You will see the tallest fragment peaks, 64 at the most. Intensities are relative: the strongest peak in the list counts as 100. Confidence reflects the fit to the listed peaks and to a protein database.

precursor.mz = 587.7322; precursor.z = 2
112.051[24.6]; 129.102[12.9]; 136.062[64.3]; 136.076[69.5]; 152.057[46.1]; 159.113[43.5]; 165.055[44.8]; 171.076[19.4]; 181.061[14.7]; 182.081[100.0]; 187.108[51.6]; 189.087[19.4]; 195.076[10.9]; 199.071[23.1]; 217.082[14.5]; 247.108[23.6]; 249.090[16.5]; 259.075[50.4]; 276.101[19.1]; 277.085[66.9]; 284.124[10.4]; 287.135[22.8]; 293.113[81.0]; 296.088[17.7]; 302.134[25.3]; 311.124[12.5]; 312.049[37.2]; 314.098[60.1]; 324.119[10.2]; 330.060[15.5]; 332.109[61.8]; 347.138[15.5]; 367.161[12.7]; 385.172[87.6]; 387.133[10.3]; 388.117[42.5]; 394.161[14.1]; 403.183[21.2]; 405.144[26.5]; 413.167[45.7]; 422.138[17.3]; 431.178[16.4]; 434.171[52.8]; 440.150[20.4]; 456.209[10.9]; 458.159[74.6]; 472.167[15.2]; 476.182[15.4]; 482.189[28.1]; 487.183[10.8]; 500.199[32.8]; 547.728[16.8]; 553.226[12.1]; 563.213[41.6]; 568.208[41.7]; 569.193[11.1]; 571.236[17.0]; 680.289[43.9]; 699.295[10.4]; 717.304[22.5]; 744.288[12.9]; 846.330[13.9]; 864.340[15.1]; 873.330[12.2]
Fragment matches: 182.081 = y1; 311.124 = y2; 458.159 = y3; 744.288 = y6; 217.082 = b2; 332.109 = b3; 431.178 = b4; 717.304 = b7; 864.340 = b8; 293.113 = y2-H2O; 394.161 = y3-CH4SO; 440.150 = y3-H2O; 568.208 = y4-H2O; 569.193 = y4-NH3; 680.289 = y6-CH4SO; 199.071 = b2-H2O; 314.098 = b3-H2O; 413.167 = b4-H2O; 500.199 = b5-H2O; 571.236 = b6-H2O; 699.295 = b7-H2O; 846.330 = b8-H2O; 189.087 = a2; 403.183 = a4; 159.113 = VS-CO internal; 187.108 = VS internal; 249.090 = M[+15.9949]E-CO internal; 259.075 = M[+15.9949]E-H2O internal; 276.101 = QM[+15.9949] internal; 277.085 = M[+15.9949]E internal; 284.124 = SDV-H2O internal; 287.135 = SAQ internal; 302.134 = SDV internal; 347.138 = AQM[+15.9949] internal; 387.133 = QM[+15.9949]E-H2O internal; 405.144 = QM[+15.9949]E internal; 434.171 = SAQM[+15.9949] internal; 476.182 = AQM[+15.9949]E internal; 136.076 = immonium Y
Interpretation: ESDVSAQM[+15.9949]EY
Certainty: confident, 99%
Elemental formula: C47H71N11O22S; Monoisotopic mass: 1173.4496 Da; Bonds covered: 6 of 9; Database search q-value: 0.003; Protein: Fibrinogen beta chain (FGB, P02675); Taxon: Homo sapiens; Order not fixed by the main ion series: E1-S2, S5-Q7

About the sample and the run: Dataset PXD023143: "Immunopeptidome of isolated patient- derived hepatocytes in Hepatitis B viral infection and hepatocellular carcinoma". The analysed material came from Homo sapiens. Recorded for this sample: extract: HLA-I bound peptides (immunoprecipitation). The spectra come from peptides that were not subjected to protease digestion. MS2 spectra: HCD, acquired on Orbitrap Fusion Lumos.